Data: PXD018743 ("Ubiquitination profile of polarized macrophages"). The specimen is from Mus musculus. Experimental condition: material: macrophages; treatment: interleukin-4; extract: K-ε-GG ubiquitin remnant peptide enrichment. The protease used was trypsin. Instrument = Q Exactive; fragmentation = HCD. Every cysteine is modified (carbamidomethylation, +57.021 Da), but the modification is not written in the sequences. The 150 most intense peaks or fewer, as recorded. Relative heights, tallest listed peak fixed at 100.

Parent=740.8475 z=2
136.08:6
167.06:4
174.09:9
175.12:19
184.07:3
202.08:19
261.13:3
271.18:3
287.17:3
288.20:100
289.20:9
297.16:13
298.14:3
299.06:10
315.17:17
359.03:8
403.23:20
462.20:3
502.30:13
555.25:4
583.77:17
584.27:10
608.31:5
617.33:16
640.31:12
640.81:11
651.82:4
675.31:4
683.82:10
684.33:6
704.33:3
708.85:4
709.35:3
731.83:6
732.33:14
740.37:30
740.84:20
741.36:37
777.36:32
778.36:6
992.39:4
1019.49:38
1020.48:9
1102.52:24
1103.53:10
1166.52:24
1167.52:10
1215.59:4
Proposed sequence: NSIM[Oxidation]K[GG]CDVDIR
Confidence in the match: confident
Other possibilities: none
PTMs: oxidation on M4 and a diglycine remnant of ubiquitin on K5; Elemental formula: C58H101N19O22S2; Order not shown by the fragments: none
Explained peaks:
ion	m/z
y1	175.12
y2	288.20
y3	403.23
y4	502.30
y5	617.33
y6	777.36
y7	1019.49
y8	1166.52
y8++	583.77
y9++	640.31
y10++	683.82
b2	202.08
b3	315.17
b4	462.20
b5	704.33
y2-NH3	271.18
y8-CH4SO	1102.52
y9-CH4SO++	608.31
y10-CH4SO++	651.82
y10-NH3++	675.31
b2-H2O	184.07
b3-H2O	297.16
b3-NH3	298.14
a2	174.09
a3	287.17
p-CH4SO++	708.85
p-H2O++	731.83
p-NH3++	732.33
p++	740.84
IM[Oxidation] internal	261.13
y2 iso1	289.20
y8++ iso1	584.27
y9++ iso1	640.81
p-CH4SO++ iso1	709.35
y6 iso1	778.36
y8-CH4SO iso1	1103.53